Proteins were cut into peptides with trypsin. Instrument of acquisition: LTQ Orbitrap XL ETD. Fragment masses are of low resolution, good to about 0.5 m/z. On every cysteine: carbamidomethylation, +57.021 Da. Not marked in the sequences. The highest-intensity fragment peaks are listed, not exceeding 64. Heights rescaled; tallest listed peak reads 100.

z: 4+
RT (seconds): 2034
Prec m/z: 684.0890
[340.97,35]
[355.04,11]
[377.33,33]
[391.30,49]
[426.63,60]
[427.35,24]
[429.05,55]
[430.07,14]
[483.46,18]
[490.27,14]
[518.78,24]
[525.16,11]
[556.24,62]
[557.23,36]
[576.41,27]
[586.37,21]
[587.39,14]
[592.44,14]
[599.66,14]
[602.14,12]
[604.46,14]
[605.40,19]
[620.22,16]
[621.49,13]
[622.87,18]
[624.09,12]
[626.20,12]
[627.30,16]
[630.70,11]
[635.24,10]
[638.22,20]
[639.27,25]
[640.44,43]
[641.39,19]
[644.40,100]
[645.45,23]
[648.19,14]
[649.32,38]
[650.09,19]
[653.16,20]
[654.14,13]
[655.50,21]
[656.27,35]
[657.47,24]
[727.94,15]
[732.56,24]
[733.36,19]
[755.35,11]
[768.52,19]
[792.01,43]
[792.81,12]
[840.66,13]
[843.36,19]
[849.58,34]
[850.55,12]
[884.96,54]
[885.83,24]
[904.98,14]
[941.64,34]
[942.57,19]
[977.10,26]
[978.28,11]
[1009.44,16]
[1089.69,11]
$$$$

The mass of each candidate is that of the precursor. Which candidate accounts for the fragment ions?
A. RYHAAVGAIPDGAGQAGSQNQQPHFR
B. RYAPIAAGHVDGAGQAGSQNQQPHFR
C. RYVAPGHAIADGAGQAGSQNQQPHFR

C, which is RYVAPGHAIADGAGQAGSQNQQPHFR.

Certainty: confident, 99%
Annotated peaks: 391.30 is a3 or b7(2+); 426.63 is b8(2+); 490.27 is b4; 556.24 is y4; 576.41 is b11(2+); 627.30 is b6-NH3; 640.44 is b13(2+); 644.40 is b6; 645.45 is b6 iso1; 727.94 is y13(2+); 768.52 is b16(2+); 792.01 is y15(2+); 840.66 is b18(2+) or y16-H2O(2+); 849.58 is y16(2+); 884.96 is y17(2+); 941.64 is y18(2+); 977.10 is y19(2+); 1089.69 is b22(2+)